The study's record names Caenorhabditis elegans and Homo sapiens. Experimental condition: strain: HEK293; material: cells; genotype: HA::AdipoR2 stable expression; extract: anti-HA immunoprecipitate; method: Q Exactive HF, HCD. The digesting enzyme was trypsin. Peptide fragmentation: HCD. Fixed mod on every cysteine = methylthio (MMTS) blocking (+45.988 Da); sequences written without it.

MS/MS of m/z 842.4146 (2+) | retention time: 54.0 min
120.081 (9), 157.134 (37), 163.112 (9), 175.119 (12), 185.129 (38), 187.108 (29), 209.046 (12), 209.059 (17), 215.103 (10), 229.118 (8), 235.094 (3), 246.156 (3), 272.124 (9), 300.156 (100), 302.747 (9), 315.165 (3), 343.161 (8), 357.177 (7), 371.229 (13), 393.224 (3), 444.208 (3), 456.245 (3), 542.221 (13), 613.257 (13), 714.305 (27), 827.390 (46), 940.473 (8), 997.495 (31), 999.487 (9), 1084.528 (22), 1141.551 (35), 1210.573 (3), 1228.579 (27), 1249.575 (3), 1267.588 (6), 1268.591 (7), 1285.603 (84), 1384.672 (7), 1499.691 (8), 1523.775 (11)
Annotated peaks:
175.119	y1 +R
246.156	y2 +A
393.224	y3 +F
542.221	y4 +C
613.257	y5 +A
714.305	y6 +T
827.390	y7 +L
940.473	y8 +I
997.495	y9 +G
1084.528	y10 +S
1141.551	y11 +G
1228.579	y12 +S
1285.603	y13 +G
1384.672	y14 +V
1499.691	y15 +D
185.129	b2 +AL
300.156	b3 +D
456.245	b5 +VG
1210.573	y12-18
1267.588	y13-18
157.134	a2
187.108	internal DV-28
215.103	internal DV
229.118	internal LD
272.124	internal DVG
315.165	internal GSGI
371.229	internal SGIL
120.081	Imm-F
1268.591	y13-18 isotope
ID: ALDVGSGSGILTACFAR [0.99]
PTMs: only the fixed ones | Error: +1.6 ppm | Matched intensity: 87% | From protein: Protein-L-isoaspartate(D-aspartate) O-methyltransferase (PCMT1, P22061) | Organism: Homo sapiens | Order taken from the database: A1-L2